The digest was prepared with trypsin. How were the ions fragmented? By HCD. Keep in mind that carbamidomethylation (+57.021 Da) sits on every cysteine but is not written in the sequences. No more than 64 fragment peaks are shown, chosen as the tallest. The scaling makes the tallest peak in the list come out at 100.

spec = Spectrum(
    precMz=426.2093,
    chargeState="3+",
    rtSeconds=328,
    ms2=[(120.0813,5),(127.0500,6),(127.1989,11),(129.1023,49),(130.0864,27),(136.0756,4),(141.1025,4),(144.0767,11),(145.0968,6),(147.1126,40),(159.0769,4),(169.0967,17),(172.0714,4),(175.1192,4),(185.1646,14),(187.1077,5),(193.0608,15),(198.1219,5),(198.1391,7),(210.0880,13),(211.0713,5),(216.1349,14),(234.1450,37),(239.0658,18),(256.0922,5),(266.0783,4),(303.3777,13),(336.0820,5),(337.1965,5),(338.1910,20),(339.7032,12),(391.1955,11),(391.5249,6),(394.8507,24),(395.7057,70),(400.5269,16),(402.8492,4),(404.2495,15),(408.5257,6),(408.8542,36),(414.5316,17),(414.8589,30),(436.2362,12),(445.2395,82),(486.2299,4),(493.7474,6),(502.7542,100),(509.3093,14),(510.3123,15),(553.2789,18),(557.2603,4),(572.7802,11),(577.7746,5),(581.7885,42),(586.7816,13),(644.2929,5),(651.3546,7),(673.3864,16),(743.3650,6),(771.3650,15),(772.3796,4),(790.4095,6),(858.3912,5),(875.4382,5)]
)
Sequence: NGTDVDRDGLSK - 99%
Mods: none; Chemical formula: C50H85N17O22; Calculated mass: 1275.6055 Da; Matched intensity: 57%; Bonds covered: 9 of 11; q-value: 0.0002; Measured neutral mass: 1275.606 Da
Fragment ions:
* 147.1126 = y1
* 234.1450 = y2
* 404.2495 = y4
* 338.1910 = y6^2
* 790.4095 = y7
* 395.7057 = y7^2
* 445.2395 = y8^2
* 502.7542 = y9^2
* 553.2789 = y10^2
* 581.7885 = y11^2
* 172.0714 = b2
* 129.1023 = y1-H2O
* 130.0864 = y1-NH3
* 216.1349 = y2-H2O
* 436.2362 = y8-H2O^2
* 493.7474 = y9-H2O^2
* 572.7802 = y11-H2O^2
* 256.0922 = b3-NH3
* 144.0767 = a2
* 159.0769 = internal GT
* 486.2299 = internal DVDR